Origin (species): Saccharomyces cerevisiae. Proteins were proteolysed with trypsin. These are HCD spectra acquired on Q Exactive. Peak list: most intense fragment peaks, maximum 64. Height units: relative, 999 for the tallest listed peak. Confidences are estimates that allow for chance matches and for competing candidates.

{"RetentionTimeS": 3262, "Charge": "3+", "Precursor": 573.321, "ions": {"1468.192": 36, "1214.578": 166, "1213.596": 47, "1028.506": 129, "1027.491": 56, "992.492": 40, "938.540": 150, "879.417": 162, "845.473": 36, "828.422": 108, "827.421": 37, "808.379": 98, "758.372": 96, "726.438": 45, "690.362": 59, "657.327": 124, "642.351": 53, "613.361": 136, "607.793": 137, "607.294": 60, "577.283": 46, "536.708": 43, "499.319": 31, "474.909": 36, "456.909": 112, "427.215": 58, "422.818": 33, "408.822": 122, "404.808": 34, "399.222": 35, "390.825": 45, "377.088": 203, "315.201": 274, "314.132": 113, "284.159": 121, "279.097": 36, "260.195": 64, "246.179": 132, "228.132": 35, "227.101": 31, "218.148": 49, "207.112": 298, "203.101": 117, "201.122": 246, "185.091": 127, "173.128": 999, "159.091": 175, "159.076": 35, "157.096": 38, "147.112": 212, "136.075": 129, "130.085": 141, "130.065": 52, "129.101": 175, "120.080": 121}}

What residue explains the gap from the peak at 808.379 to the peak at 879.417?
The peaks are 71.038 apart, matching alanine (A) with residue mass 71.037.

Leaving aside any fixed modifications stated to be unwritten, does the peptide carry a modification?
The answer is no.

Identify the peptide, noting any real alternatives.
VEHEAELALLNALPAK
Match confidence: 99%
Other contenders: nothing close

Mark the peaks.
y1-H2O (129.10), y1-NH3 (130.09), y1 (147.11), a2 (201.12), y2 (218.15), y3 (315.20), y5 (499.32), y6 (613.36), y7 (726.44), b7 (808.38), b8 (879.42), b9 (992.49)

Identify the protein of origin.
Nuclear GTP-binding protein NUG1 (NUG1, P40010), residues 352 to 367.

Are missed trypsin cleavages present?
It has none.

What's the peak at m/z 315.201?
The ion y3 gives the peak at m/z 315.201; it corresponds to the last 3 residues (PAK), charge 1+.